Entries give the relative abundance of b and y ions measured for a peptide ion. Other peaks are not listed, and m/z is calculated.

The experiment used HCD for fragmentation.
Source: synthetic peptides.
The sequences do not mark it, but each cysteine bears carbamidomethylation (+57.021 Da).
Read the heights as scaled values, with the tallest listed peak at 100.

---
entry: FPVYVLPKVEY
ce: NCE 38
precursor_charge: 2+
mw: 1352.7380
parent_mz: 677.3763
mz: [182.081, 245.128, 311.124, 344.197, 410.192, 507.260, 538.287, 606.329, 635.340, 719.413, 748.424, 816.465, 847.492, 1010.556, 1109.624]
int: [15, 60, 3, 19, 4, 15, 11, 12, 100, 11, 23, 1, 6, 12, 4]
assignment: ["y1", "b2", "y2", "b3", "y3", "b4", "y4", "b5", "y5", "b6", "y6", "b7", "y7", "y8", "y9"]

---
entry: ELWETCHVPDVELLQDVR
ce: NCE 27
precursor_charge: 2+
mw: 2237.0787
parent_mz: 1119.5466
mz: [175.119, 274.187, 389.214, 429.213, 517.273, 558.256, 630.357, 659.304, 710.383, 743.441, 790.398, 819.334, 840.922, 872.484, 905.444, 956.393, 971.552, 998.483, 1055.025, 1055.462, 1183.632, 1267.541, 1282.700, 1366.610, 1419.759, 1579.790, 1680.837, 1964.906]
int: [4, 24, 1, 1, 4, 2, 2, 1, 2, 5, 2, 3, 7, 4, 4, 19, 11, 13, 4, 47, 100, 3, 15, 2, 10, 5, 2, 7]
assignment: ["y1", "y2", "y3", "b3", "y4", "b4", "y5", "b5", "y12^2", "y6", "y13^2", "b6", "y14^2", "y7", "y15^2", "b7", "y8", "y16^2", "y17^2", "b8", "y10", "b10", "y11", "b11", "y12", "y13", "y14", "b16"]

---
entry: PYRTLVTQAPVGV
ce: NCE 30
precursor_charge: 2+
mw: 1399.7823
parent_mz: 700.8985
mz: [118.086, 175.108, 274.176, 365.716, 371.229, 416.240, 417.224, 442.266, 480.269, 515.788, 564.314, 613.848, 631.356, 642.359, 671.372, 730.425, 770.441, 831.472, 959.531, 984.572, 1030.568, 1226.689, 1283.711, 1303.737]
int: [2, 7, 4, 3, 84, 3, 4, 19, 23, 31, 20, 4, 5, 3, 2, 24, 1, 8, 26, 1, 100, 4, 2, 3]
assignment: ["y1", "y2", "y3", "b6^2", "y4", "b7^2", "b3", "y5", "b8^2", "b9^2", "b10^2", "b11^2", "b5", "b12^2", "y7", "b6", "y8", "b7", "b8", "y10", "b9", "b11", "b12", "y12"]

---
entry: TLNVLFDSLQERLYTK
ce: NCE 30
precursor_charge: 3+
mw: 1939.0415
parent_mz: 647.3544
mz: [147.113, 215.139, 248.160, 329.182, 411.224, 428.250, 524.308, 525.801, 569.317, 626.830, 680.409, 700.364, 756.906, 806.441, 809.452, 863.462, 920.004, 937.510, 1050.594, 1137.626, 1252.653, 1399.722, 1512.806]
int: [8, 31, 13, 22, 6, 8, 3, 1, 18, 11, 6, 56, 90, 36, 6, 100, 2, 8, 5, 12, 14, 15, 8]
assignment: ["y1", "b2", "y2", "b3", "y3", "b4", "y4", "y8^2", "y9^2", "y10^2", "y5", "y11^2", "y12^2", "y13^2", "y6", "y14^2", "y15^2", "y7", "y8", "y9", "y10", "y11", "y12"]

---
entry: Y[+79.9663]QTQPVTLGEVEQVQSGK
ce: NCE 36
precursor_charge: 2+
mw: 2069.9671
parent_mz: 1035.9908
mz: [147.113, 204.134, 291.166, 372.096, 419.225, 473.143, 518.293, 646.352, 775.394, 874.463, 1060.527, 1173.611, 1274.659, 1470.780]
int: [8, 10, 32, 100, 33, 27, 25, 21, 22, 10, 47, 32, 30, 47]
assignment: ["y1", "y2", "y3", "b2", "y4", "b3", "y5", "y6", "y7", "y8", "y10", "y11", "y12", "y14"]

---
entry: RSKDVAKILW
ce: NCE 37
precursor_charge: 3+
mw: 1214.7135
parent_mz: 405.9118
mz: [205.097, 244.140, 293.669, 318.181, 329.188, 372.235, 393.235, 449.777, 487.262, 506.319, 559.360, 586.331, 630.397, 657.368, 785.463, 898.547]
int: [60, 53, 4, 12, 3, 29, 39, 33, 100, 9, 5, 19, 14, 67, 38, 8]
assignment: ["y1", "b2", "b5^2", "y2", "b6^2", "b3", "b7^2", "b8^2", "b4", "b9^2", "y4", "b5", "y5", "b6", "b7", "b8"]

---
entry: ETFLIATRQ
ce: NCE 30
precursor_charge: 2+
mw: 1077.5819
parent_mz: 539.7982
mz: [147.076, 231.098, 294.677, 303.178, 378.166, 404.225, 475.262, 491.250, 588.346, 604.334, 701.430, 848.499, 932.520]
int: [9, 9, 2, 4, 17, 17, 100, 8, 91, 1, 33, 25, 3]
assignment: ["y1", "b2", "y5^2", "y2", "b3", "y3", "y4", "b4", "y5", "b5", "y6", "y7", "b8"]

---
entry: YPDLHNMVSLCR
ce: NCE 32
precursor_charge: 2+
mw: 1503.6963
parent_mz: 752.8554
mz: [175.119, 261.123, 335.150, 376.150, 448.234, 489.234, 508.742, 535.266, 565.284, 622.797, 626.293, 634.334, 671.324, 740.336, 765.375, 871.377, 879.418, 970.445, 1016.476, 1057.477, 1129.561, 1170.561, 1244.587, 1341.640]
int: [14, 8, 5, 36, 6, 9, 39, 30, 24, 12, 10, 27, 75, 5, 36, 5, 100, 7, 66, 2, 19, 3, 28, 6]
assignment: ["y1", "b2", "y2", "b3", "y3", "b4", "y8^2", "y4", "y9^2", "y10^2", "b5", "y5", "y11^2", "b6", "y6", "b7", "y7", "b8", "y8", "b9", "y9", "b10", "y10", "y11"]

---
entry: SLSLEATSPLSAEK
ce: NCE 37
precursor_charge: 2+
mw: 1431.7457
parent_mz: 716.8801
mz: [147.113, 201.123, 276.155, 288.155, 347.193, 434.225, 530.282, 547.309, 644.361, 731.393, 832.441, 886.452, 903.478, 1032.521, 1145.605, 1232.637]
int: [10, 100, 10, 40, 18, 50, 2, 5, 85, 33, 30, 3, 40, 28, 5, 8]
assignment: ["y1", "b2", "y2", "b3", "y3", "y4", "b5", "y5", "y6", "y7", "y8", "b9", "y9", "y10", "y11", "y12"]

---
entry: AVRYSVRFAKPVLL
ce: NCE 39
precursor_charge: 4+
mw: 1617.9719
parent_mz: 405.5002
mz: [132.102, 171.113, 245.186, 315.208, 327.214, 416.743, 490.277, 525.796, 577.309, 589.843, 646.890, 676.378, 687.904, 979.547, 1050.584]
int: [38, 11, 11, 2, 12, 25, 19, 16, 7, 100, 13, 3, 3, 6, 10]
assignment: ["y1", "b2", "y2", "y8^3", "b3", "b7^2", "b4", "b9^2", "b5", "b10^2", "y11^2", "b6", "b12^2", "b8", "b9"]

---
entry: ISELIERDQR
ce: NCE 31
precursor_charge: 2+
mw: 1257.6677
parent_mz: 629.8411
mz: [175.119, 201.123, 303.178, 330.166, 418.204, 443.250, 465.262, 529.783, 573.299, 574.306, 841.478, 956.505, 1084.563]
int: [5, 2, 100, 5, 1, 4, 7, 1, 3, 2, 1, 71, 2]
assignment: ["y1", "b2", "y2", "b3", "y3", "b4", "y7^2", "y8^2", "y9^2", "y4", "b7", "b8", "b9"]

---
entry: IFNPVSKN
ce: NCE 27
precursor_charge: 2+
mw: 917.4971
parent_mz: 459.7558
mz: [133.061, 261.160, 272.658, 329.680, 348.188, 375.203, 403.214, 447.256, 544.309, 658.356, 805.420]
int: [6, 61, 10, 13, 21, 20, 4, 6, 100, 97, 35]
assignment: ["y1", "b2", "y5^2", "y6^2", "y3", "b3", "y7^2", "y4", "y5", "b6", "y7"]